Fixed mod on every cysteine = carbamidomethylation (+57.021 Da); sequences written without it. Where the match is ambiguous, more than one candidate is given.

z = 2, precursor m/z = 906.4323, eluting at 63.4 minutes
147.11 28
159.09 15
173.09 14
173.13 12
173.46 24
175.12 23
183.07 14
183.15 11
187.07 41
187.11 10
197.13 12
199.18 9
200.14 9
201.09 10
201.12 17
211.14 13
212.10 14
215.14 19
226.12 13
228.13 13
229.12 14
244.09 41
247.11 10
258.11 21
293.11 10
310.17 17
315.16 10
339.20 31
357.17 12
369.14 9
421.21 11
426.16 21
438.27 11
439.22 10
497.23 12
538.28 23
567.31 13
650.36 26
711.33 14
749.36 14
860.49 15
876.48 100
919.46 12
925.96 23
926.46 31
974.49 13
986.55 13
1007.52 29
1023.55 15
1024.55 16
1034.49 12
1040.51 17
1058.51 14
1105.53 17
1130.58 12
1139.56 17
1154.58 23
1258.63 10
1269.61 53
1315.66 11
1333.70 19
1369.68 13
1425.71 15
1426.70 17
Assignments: 147.11 -> y1, 173.09 -> a2, 183.07 -> b2-H2O, 201.09 -> b2, 244.09 -> internal GEG, 258.11 -> b3, 310.17 -> y2, 339.20 -> internal PLQ, 357.17 -> internal QVE, 369.14 -> b4-H2O, 421.21 -> y3-H2O, 426.16 -> b5-H2O, 438.27 -> internal PLQV, 439.22 -> y3, 538.28 -> y4, 567.31 -> internal PLQVE, 876.48 -> y7, 1007.52 -> y8, 1154.58 -> y9, 1269.61 -> y10, 1425.71 -> y12, 1426.70 -> y12 isotope
Rank 1: EAGEGVDFMPLQVEYK (confidence 99%)
Modified residues: none
Molecular formula: C81H122N18O27S
Calculated mass: 1810.8448 Da
Mass error: +2.9 ppm
Share of listed intensity explained: 45%
Neutral mass: 1810.850 Da
Order taken from the database: E1-A2, G5-V6, P10-Q12

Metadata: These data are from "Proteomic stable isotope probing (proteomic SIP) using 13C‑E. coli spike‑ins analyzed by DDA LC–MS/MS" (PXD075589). The peptides come from proteins digested with trypsin. MS/MS on Orbitrap Fusion, fragmentation by HCD.